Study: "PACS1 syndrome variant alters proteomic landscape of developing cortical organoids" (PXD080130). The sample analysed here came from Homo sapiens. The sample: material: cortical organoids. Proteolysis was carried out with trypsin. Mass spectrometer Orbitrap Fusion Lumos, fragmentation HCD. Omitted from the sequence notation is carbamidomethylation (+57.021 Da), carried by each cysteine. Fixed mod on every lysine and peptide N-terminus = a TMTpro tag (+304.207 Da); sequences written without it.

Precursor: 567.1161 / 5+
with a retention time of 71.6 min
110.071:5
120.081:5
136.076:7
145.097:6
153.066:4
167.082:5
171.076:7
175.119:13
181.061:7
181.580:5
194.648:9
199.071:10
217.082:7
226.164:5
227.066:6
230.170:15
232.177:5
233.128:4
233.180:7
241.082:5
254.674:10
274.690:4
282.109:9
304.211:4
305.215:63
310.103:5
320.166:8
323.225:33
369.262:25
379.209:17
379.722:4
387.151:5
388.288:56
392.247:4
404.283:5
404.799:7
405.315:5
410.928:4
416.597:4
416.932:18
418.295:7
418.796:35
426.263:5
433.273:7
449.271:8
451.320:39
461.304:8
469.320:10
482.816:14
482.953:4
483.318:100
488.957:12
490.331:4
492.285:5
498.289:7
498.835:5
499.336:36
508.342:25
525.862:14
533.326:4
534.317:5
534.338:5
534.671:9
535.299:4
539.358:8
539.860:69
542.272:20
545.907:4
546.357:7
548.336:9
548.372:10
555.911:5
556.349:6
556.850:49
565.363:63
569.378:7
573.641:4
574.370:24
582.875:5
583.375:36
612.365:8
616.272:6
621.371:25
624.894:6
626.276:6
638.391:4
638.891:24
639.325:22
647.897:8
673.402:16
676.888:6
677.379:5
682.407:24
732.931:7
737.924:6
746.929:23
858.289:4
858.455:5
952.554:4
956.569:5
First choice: KVELS[Phospho]ESEEDKGGK
Confidence in the match: low, 55%
Other possibilities: KVELSES[Phospho]EEDKGGK [low, 40%]
The peaks do not settle the modification site.
Protein: Serine/arginine repetitive matrix protein 1 (SRRM1, Q8IYB3)
Protein positions: 459-472
Protein's organism: Homo sapiens
Observed mass: 2830.544 Da
Marked peaks for the first candidate: [(199.071, "int(ES-H2O)"), (217.082, "int(ES)"), (226.164, "y1++"), (254.674, "y2++"), (305.215, "tag ion"), (369.262, "b1++"), (418.796, "b2++"), (451.320, "y1"), (483.318, "b3++"), (490.331, "y2-H2O"), (499.336, "y4++"), (508.342, "y2"), (539.860, "b4++"), (548.336, "y3-NH3"), (556.850, "y5++"), (565.363, "y3"), (574.370, "b5-H3PO4++"), (612.365, "y6-H2O++"), (621.371, "y6++"), (638.891, "b6-H3PO4++"), (676.888, "y7-H2O++"), (677.379, "y7-NH3++"), (682.407, "b7-H3PO4++"), (746.929, "b8-H3PO4++")]